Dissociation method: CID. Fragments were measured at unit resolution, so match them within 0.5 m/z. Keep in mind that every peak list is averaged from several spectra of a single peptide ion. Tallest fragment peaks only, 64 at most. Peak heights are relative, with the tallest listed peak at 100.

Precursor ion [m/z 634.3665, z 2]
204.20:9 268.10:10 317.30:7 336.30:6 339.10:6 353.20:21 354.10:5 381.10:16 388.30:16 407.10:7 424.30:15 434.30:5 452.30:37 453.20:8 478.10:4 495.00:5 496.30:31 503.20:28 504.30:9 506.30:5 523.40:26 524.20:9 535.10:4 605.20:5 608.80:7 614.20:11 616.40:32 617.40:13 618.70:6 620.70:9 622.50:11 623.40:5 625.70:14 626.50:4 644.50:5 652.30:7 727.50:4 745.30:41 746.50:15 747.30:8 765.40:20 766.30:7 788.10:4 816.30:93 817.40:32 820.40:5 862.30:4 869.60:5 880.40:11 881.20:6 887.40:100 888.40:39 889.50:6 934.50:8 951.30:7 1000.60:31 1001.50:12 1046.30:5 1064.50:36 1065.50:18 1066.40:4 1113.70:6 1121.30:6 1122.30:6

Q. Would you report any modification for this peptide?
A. No modifications to list.

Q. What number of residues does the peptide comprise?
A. The peptide has 13 residues.

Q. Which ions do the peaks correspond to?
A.
| m/z | ion |
|---|---|
| 204.20 | y2 |
| 317.30 | y3 |
| 388.30 | y4 |
| 503.20 | y5 |
| 616.40 | y6 |
| 745.30 | y7 |
| 816.30 | y8 |
| 887.40 | y9 |
| 1000.60 | y10 |
| 1113.70 | y11 |
| 268.10 | b3 |
| 381.10 | b4 |
| 452.30 | b5 |
| 523.40 | b6 |
| 652.30 | b7 |
| 765.40 | b8 |
| 880.40 | b9 |
| 951.30 | b10 |
| 1064.50 | b11 |
| 434.30 | b5-H2O |
| 862.30 | b9-H2O |
| 353.20 | a4 |
| 424.30 | a5 |
| 453.20 | b5 13C |
| 504.30 | y5 13C |
| 617.40 | y6 13C |
| 766.30 | b8 13C |
| 817.40 | y8 13C |
| 888.40 | y9 13C |
| 1001.50 | y10 13C |
| 1065.50 | b11 13C |

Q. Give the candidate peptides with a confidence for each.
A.
1) GPLLAAELDALGK [secure, 99%]

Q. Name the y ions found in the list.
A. y2, y3, y4, y5, y6, y7, y8, y9, y10 and y11.

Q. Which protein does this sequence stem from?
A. Phosphoglycerate kinase (pgk, P0A799), residues 164 to 176.

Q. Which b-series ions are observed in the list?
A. b3, b4, b5, b6, b7, b8, b9, b10 and b11.